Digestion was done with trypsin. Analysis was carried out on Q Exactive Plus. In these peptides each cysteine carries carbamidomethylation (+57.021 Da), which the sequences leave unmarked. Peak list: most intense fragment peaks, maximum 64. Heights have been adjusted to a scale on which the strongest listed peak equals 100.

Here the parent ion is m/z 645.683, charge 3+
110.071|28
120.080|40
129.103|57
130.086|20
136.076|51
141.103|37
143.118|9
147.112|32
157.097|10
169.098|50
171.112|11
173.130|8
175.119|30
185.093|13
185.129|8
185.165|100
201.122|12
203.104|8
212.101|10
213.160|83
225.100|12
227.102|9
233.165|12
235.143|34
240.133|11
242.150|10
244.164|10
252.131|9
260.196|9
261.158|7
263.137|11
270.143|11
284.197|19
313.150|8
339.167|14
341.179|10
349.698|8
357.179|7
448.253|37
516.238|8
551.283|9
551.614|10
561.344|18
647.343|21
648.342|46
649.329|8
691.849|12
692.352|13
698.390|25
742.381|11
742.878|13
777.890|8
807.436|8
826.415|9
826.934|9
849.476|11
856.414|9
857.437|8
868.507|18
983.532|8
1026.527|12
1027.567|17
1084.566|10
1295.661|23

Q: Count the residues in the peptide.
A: Residue count: 19.

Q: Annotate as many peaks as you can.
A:
y1+ 175.119
y4+ 448.253
y5+ 561.344
y6+ 698.390
y6++ 349.698
y8+ 868.507
y9+ 983.532
y10+ 1084.566
y12+ 1295.661
y12++ 648.342
y13++ 691.849
y14++ 742.381
y15++ 777.890
y16++ 826.415
y16+++ 551.283
b2+ 213.160
b3+ 284.197
a2+ 185.165
int AP-CO 141.103
int GI-CO 143.118
int SP-CO 157.097
int AP 169.098
int GI 171.112
int IS-CO 173.130
int SP 185.093
int IA 185.129
int IS 201.122
int PN 212.101
int APA 240.133
int PAT 270.143
int PNT 313.150
int PATS 357.179
immonium H 110.071
y16+++ iso1 551.614
y13++ iso1 692.352
y14++ iso1 742.878

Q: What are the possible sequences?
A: VIAPATSPNTDGIHISVSR (almost certain, 99%)